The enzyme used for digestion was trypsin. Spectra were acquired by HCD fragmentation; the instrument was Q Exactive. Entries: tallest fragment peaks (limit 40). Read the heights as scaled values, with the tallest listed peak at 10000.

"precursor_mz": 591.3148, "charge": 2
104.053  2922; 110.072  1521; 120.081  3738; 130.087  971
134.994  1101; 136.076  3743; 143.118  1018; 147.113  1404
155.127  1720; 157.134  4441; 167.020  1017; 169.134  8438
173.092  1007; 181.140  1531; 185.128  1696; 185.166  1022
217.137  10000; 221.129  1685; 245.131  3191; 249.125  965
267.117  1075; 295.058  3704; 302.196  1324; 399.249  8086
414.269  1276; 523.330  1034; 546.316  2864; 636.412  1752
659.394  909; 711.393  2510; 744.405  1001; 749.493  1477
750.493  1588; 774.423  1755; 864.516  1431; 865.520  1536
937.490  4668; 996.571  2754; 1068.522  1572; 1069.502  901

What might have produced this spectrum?
#1 IMYDIFPFK(+8) (prob. 99%)

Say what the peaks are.
y1 (155.13), y2 (302.20), y3 (399.25), y4 (546.32), y5 (659.39), y6 (774.42), y7 (937.49), y8 (1068.52), b2 (245.13), a2 (217.14), imm M (104.05), imm F (120.08), imm Y (136.08)

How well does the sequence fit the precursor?
The mass error is +5.8 ppm, as the calculated m/z is 591.3114.

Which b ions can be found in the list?
b2.

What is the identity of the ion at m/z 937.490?
The signal at m/z 937.490 is annotated y7: the last 7 residues (YDIFPFK), charge 1+.

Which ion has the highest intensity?
m/z 217.137 represents a2, namely the first 2 residues (IM), charge 1+, minus CO.